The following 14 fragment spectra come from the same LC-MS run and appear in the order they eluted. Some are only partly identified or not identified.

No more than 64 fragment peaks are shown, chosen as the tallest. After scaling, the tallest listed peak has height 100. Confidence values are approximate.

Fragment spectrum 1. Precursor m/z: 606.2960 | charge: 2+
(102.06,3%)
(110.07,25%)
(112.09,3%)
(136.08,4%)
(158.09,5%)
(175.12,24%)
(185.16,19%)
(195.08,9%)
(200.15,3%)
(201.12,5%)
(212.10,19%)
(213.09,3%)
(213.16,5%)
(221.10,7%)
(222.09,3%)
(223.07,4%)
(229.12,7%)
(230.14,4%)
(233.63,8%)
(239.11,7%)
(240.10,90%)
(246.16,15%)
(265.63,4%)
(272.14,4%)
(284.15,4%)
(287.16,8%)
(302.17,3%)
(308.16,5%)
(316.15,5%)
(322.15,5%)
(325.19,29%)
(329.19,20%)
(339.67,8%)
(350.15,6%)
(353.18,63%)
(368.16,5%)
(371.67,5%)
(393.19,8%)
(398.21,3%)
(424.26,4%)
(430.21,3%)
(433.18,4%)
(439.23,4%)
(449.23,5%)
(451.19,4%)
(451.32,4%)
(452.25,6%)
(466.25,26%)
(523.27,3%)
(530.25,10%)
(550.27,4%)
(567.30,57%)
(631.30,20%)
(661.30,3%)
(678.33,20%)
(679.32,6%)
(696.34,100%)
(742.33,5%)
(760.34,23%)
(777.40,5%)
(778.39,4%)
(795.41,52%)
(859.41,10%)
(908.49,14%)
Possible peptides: no reliable match

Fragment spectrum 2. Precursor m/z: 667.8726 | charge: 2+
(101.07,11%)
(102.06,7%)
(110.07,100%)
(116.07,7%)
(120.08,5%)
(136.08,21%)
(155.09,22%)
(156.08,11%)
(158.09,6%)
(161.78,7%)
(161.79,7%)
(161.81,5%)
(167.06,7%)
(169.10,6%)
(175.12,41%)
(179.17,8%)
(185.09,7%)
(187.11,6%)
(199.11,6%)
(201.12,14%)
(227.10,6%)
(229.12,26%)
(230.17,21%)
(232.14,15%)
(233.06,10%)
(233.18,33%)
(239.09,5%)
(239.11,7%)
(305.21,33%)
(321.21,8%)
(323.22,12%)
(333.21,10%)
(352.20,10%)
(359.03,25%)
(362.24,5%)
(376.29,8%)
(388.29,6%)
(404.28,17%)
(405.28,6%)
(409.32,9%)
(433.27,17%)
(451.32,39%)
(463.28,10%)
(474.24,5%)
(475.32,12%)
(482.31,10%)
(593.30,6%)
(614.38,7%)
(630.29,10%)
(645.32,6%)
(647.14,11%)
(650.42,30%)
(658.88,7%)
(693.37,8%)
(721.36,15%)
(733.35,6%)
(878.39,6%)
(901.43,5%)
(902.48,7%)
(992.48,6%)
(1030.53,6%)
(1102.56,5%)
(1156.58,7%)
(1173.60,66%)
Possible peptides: none found

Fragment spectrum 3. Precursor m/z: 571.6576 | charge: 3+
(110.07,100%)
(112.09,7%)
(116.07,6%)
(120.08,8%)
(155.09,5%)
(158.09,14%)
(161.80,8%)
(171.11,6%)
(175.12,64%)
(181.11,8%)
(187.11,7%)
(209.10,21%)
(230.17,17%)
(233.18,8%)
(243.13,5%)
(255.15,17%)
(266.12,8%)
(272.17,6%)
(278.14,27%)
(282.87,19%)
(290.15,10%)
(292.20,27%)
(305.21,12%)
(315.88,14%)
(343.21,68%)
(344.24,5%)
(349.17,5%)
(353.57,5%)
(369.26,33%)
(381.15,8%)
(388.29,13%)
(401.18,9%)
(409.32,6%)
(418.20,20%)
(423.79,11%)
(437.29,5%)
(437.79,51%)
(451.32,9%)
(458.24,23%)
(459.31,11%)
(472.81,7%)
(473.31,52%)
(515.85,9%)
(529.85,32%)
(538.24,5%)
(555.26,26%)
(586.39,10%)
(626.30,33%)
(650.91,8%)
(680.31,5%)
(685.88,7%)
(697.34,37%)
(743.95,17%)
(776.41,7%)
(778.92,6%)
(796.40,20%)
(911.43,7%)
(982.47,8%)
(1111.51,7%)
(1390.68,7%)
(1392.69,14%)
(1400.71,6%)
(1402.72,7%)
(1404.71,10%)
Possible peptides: no peptide assigned

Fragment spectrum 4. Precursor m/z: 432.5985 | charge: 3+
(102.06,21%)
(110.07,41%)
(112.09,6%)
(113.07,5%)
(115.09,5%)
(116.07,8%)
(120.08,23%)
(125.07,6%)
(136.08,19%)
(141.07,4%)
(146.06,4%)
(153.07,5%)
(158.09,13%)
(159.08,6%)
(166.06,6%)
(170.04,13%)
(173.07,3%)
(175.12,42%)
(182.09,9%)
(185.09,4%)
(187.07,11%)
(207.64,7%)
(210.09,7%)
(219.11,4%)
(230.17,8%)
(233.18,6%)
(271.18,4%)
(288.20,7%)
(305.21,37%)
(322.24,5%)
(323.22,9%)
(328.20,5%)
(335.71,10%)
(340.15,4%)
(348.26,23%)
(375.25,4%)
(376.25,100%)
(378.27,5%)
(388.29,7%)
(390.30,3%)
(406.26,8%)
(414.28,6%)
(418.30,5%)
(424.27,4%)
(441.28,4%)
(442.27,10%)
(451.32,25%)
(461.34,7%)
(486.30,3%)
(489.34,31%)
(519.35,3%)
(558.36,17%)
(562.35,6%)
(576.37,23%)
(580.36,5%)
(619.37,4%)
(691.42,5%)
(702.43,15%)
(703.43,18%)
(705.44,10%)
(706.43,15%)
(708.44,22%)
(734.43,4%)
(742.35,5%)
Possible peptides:
#1 [TMTpro]-VGPTGEK[TMTpro] - very low, 25%
#2 [TMTpro]-ALREAYIR - very low, 5%
#3 something else - moderate, 70%
Different peptides fit this precursor.
Ion assignments for the leading candidate: tag ion (305.21) | y1+ (451.32) | E immonium (102.06) | b3+ (558.36) | y2-H2O+ (562.35) | y2+ (580.36) | y3-H2O+ (619.37)

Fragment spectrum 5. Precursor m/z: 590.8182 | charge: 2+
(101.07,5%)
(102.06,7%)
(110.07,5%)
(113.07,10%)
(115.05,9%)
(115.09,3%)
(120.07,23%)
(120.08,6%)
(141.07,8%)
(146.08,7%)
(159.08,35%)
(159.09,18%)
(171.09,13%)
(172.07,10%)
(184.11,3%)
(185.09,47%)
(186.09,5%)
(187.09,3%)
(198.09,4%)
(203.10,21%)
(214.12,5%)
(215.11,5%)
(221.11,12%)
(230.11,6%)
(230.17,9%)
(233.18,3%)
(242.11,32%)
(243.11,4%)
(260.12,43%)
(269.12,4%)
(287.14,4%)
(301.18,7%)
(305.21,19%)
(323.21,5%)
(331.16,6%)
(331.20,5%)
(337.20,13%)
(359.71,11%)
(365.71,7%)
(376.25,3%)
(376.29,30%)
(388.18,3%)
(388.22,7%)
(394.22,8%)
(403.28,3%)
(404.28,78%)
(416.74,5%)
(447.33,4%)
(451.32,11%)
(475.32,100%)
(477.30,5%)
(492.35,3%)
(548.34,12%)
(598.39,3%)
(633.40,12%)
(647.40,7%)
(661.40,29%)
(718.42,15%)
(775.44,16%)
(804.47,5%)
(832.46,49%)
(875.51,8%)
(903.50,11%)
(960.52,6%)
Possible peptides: unidentified

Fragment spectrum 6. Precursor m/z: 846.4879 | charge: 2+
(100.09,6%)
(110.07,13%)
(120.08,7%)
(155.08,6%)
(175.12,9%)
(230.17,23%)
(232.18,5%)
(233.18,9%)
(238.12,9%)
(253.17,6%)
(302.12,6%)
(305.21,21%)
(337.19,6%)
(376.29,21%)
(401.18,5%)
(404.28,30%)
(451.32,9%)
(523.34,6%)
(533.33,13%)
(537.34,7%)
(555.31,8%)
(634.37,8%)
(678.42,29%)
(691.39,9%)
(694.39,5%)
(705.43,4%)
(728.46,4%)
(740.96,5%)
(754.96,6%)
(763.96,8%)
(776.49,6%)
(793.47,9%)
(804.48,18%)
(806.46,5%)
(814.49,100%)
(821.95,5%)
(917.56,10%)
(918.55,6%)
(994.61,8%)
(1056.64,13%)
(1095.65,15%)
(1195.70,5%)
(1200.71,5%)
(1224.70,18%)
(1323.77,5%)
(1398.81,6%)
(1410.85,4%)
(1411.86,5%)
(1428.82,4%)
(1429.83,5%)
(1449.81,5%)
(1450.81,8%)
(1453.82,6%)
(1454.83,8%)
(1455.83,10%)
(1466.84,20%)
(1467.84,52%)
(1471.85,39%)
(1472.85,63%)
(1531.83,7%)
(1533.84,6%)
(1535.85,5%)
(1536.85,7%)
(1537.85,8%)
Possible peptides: none found

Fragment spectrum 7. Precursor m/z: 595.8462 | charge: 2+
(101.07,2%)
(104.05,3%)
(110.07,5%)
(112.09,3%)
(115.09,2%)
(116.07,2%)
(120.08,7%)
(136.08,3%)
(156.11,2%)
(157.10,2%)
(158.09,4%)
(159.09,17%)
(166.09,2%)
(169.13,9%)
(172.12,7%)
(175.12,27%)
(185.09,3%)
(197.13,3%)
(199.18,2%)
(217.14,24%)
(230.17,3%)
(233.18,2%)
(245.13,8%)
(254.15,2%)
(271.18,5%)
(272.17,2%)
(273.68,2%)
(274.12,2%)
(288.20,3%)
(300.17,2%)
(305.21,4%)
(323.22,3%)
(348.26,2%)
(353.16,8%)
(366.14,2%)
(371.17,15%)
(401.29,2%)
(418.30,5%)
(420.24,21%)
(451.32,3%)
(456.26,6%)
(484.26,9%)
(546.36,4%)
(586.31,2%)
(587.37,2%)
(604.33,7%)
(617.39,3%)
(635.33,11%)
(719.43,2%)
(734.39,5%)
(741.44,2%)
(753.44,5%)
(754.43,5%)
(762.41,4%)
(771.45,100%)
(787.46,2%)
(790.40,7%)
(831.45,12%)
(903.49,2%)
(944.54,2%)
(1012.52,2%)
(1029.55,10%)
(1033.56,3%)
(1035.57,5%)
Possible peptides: none found

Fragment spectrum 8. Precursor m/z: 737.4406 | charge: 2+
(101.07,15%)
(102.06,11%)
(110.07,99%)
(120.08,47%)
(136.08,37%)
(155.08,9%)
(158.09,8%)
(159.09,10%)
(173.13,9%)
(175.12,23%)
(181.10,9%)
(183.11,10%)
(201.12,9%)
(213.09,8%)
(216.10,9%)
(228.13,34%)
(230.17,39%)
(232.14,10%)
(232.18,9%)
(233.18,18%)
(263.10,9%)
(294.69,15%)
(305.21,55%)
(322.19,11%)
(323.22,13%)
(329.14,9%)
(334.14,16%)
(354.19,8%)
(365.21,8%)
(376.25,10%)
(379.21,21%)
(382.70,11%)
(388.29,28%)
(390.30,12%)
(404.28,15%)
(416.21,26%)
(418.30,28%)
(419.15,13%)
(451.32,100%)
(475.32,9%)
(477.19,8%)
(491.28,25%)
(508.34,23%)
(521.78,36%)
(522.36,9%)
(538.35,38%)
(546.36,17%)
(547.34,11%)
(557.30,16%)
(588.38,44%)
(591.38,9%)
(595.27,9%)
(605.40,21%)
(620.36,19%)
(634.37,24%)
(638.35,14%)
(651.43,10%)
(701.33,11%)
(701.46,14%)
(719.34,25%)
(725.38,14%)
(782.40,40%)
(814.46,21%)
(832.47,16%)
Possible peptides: no reliable match

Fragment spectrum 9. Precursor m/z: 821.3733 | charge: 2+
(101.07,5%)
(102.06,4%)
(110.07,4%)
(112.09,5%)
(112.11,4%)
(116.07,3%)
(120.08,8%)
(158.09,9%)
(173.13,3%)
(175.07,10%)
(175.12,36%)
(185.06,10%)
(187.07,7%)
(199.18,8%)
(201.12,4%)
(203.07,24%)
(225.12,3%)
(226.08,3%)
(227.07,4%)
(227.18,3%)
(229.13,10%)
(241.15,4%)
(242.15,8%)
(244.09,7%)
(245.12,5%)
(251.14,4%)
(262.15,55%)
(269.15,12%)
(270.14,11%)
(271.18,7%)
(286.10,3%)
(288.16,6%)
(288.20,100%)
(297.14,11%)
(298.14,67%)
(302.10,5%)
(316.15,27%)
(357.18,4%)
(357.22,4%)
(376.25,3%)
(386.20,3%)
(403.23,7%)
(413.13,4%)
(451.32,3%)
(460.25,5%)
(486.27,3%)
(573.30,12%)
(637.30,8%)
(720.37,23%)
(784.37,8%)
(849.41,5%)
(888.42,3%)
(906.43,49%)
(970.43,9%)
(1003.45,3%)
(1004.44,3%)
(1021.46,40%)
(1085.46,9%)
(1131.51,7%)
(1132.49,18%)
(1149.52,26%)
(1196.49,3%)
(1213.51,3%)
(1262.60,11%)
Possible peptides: none found

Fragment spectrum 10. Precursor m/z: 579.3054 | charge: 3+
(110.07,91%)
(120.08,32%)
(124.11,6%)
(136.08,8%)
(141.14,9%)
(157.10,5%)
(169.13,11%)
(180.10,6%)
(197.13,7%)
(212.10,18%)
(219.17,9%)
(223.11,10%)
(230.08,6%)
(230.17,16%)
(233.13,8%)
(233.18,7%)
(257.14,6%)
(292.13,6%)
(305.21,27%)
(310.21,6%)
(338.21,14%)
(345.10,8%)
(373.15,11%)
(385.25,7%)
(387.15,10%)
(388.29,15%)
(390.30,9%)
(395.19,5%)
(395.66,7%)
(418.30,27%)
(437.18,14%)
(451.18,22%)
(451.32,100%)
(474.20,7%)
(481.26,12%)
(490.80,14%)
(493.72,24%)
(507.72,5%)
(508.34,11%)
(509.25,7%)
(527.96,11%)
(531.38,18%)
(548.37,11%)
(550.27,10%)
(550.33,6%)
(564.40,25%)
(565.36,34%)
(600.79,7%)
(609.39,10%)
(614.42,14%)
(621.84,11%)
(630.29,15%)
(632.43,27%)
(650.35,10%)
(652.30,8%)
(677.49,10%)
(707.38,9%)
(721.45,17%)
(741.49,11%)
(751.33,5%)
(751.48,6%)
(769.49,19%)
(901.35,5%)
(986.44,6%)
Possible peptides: unknown

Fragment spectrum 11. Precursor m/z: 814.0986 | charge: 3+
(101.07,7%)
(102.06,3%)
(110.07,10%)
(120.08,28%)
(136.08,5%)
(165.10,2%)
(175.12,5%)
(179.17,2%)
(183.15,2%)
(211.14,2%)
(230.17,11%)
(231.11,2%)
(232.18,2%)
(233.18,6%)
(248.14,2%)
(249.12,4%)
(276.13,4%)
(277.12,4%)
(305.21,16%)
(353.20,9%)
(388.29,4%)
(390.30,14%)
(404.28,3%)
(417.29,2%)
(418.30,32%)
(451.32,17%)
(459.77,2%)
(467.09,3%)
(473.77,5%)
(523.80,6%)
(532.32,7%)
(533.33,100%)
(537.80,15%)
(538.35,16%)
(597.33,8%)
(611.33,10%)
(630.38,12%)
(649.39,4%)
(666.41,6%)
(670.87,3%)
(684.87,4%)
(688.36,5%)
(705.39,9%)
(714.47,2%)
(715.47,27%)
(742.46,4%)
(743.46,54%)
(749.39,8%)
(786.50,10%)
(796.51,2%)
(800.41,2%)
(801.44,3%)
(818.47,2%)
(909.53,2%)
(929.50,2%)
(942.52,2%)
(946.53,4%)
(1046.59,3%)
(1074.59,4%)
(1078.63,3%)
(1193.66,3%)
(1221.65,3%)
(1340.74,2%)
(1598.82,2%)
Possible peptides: none found

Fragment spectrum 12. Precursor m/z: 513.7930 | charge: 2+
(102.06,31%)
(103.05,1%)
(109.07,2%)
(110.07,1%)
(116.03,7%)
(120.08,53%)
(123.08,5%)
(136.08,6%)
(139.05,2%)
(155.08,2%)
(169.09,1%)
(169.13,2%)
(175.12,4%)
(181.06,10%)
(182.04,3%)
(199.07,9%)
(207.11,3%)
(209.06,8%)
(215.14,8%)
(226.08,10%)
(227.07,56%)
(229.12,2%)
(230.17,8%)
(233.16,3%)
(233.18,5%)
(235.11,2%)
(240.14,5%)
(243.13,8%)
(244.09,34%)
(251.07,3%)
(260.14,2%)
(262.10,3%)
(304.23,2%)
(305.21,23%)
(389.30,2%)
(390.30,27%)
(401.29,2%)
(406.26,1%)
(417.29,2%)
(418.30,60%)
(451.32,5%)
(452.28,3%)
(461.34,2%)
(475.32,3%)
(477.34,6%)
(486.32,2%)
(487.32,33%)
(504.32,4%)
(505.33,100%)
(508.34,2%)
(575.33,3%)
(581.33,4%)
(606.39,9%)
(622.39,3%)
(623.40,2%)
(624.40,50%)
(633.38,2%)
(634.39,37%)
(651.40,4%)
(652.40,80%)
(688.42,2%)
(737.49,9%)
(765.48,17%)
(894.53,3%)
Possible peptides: none found

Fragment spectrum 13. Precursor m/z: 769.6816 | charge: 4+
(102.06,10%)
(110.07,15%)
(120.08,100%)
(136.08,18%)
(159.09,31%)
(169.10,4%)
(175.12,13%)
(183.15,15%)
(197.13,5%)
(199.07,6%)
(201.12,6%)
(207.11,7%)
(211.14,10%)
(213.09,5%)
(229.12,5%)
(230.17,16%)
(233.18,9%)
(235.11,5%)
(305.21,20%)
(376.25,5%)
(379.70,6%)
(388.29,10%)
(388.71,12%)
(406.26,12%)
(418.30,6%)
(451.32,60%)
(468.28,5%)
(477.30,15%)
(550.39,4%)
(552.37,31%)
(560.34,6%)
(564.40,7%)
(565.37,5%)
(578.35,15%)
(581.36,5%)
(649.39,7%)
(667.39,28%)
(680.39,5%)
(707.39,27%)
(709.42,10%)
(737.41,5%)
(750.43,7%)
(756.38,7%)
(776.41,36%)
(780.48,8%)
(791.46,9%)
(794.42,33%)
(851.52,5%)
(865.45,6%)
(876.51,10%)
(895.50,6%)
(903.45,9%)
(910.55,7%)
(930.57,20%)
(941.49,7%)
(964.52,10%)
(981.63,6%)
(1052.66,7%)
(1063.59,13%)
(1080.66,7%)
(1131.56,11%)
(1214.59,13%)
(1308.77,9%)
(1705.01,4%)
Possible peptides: not identified

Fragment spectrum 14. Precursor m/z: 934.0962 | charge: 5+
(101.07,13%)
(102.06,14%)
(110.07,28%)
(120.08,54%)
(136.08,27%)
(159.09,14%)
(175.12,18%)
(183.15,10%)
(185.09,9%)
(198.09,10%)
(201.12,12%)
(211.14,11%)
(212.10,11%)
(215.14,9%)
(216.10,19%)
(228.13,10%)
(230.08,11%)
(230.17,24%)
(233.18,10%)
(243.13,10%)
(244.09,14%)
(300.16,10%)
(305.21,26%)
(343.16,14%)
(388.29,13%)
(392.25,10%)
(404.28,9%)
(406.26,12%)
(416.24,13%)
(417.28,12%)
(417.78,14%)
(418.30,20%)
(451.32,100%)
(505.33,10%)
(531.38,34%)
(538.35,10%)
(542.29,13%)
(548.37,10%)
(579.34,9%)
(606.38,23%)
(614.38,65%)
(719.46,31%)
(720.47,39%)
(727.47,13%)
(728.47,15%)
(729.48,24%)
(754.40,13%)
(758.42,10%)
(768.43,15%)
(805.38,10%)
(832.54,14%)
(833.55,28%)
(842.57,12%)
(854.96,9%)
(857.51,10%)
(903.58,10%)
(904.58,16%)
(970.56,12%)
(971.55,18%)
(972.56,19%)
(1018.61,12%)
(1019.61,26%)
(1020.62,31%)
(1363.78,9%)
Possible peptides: unknown

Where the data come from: This sample is of Homo sapiens origin. PC3 cells treated with gemfibrozil or DMSO, heat-challenged at several temperatures, soluble proteins digested, TMT16 labelled and pooled per temperature, fractionated offline, analysed on a Q Exactive. Conditions of this sample: strain: PC3; fraction: 12. Digestion: trypsin. MS instrument: Q Exactive | fragmentation: HCD.